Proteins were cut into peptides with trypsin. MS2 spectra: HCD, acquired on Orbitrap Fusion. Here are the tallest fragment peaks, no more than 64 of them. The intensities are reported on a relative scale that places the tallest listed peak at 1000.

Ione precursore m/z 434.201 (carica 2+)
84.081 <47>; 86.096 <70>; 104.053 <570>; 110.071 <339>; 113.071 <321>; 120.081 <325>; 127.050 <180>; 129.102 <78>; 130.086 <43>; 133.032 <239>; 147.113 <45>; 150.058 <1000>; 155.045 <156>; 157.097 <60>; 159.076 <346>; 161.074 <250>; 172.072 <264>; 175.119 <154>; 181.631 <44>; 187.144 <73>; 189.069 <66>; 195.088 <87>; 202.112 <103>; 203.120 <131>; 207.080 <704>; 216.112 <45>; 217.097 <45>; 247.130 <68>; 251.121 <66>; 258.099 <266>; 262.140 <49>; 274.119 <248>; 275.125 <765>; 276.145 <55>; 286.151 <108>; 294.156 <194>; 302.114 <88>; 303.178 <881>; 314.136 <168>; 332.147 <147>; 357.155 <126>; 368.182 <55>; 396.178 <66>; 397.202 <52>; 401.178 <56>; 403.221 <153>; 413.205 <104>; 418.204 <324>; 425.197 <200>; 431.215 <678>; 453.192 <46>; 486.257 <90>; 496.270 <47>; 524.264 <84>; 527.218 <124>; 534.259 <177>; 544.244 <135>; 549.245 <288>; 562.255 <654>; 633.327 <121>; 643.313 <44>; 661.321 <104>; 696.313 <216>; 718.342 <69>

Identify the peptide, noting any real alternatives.
HHGVMVGM
Confidence: 0.99

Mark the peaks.
150.058 [y1]; 275.125 [b2]; 207.080 [y2]; 431.215 [b4]; 562.255 [b5]; 104.053 [immonium M]; 110.071 [immonium H]; 425.197 [precursor-H2O++]; 294.156 [internal HGV]; 534.259 [a5]; 314.136 [b3-H2O]; 403.221 [a4]; 332.147 [b3]; 544.244 [b5-H2O]; 633.327 [a6]; 413.205 [b4-H2O]; 661.321 [b6]; 195.088 [internal HG]; 129.102 [internal GV-CO]; 718.342 [b7]; 247.130 [a2]; 189.069 [y2-H2O]; 157.097 [internal GV]; 216.112 [b4++]; 643.313 [b6-H2O]

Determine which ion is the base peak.
m/z 150.058 is identified as y1, representing the last residue (M), charge 1+.

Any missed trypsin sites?
There are none.